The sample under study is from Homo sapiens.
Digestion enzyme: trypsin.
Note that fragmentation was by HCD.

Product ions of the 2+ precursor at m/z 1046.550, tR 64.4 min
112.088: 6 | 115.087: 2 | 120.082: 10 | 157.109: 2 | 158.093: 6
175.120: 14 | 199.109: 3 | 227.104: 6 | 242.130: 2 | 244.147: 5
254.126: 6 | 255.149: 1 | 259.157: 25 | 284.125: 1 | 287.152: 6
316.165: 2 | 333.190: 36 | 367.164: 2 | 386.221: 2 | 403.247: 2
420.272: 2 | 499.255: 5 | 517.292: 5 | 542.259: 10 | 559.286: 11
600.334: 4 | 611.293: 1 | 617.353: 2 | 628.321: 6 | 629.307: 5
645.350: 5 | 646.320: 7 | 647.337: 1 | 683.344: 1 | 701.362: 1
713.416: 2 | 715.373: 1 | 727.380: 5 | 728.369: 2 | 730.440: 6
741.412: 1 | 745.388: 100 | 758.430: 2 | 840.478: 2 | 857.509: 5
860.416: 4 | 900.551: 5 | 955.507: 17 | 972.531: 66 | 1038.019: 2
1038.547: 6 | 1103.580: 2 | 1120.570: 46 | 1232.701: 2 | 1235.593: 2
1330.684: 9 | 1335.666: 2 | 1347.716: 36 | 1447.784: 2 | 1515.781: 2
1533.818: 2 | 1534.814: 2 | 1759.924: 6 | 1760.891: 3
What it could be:
* RFVNQIVDFLDVSPEGTR (very high)
PTMs: none | Monoisotopic mass: 2091.0749 Da | Bonds covered: 12 of 17 | Species: Homo sapiens | Precursor neutral mass: 2091.085 Da | Order not fixed by the main ion series: R1-V3, F9-L10, P14-E15, G16-T17
Identified fragments:
745.39 → y7
972.53 → b8
1120.57 → y10
1347.72 → b11
333.19 → y3
955.51 → b8-NH3
175.12 → y1
559.29 → y5
120.08 → immonium F
542.26 → y5-NH3
1330.68 → b11-NH3
646.32 → y6
287.15 → b2-NH3
628.32 → b5-NH3
112.09 → immonium R-NH3
227.10 → internal-PE
158.09 → y1-NH3
730.44 → a6
1759.92 → b15
517.29 → b4
727.38 → y7-H2O
645.35 → b5
857.51 → b7
860.42 → y8
199.11 → internal-PE-CO
157.11 → y1-H2O
1534.81 → b13 M+1
758.43 → b6
316.17 → y3-NH3
1235.59 → y11
617.35 → a5
403.25 → b3
1533.82 → b13
840.48 → b7-NH3
386.22 → b3-NH3
284.13 → internal-PEG
741.41 → b6-NH3